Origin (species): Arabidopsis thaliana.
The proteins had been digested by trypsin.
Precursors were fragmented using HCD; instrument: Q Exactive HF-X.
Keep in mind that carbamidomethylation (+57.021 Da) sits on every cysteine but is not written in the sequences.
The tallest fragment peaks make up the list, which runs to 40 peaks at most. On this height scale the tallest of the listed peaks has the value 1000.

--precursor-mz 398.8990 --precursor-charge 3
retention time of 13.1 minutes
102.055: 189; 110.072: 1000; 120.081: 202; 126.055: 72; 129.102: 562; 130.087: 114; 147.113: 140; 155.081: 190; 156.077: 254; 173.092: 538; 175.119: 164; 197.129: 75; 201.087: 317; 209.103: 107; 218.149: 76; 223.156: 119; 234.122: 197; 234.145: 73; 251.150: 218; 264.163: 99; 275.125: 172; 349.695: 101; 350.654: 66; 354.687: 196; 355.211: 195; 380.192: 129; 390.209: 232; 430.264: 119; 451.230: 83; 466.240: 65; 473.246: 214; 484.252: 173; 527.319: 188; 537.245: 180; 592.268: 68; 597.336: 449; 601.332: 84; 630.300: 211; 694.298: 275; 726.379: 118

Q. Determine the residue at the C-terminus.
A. Lysine, symbol K.

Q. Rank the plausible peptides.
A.
- HLTSTKPPVSK | 0.99

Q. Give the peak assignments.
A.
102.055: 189 ?; 110.072: 1000 imm H; 120.081: 202 ?; 126.055: 72 ?; 129.102: 562 y1-H2O; 130.087: 114 y1-NH3; 147.113: 140 y1; 155.081: 190 ?; 156.077: 254 ?; 173.092: 538 ?; 175.119: 164 ?; 197.129: 75 ?; 201.087: 317 ?; 209.103: 107 ?; 218.149: 76 ?; 223.156: 119 a2; 234.122: 197 ?; 234.145: 73 y2; 251.150: 218 b2; 264.163: 99 y5^2; 275.125: 172 ?; 349.695: 101 ?; 350.654: 66 ?; 354.687: 196 ?; 355.211: 195 ?; 380.192: 129 ?; 390.209: 232 ?; 430.264: 119 y4; 451.230: 83 ?; 466.240: 65 ?; 473.246: 214 ?; 484.252: 173 ?; 527.319: 188 y5; 537.245: 180 ?; 592.268: 68 ?; 597.336: 449 ?; 601.332: 84 ?; 630.300: 211 ?; 694.298: 275 ?; 726.379: 118 ?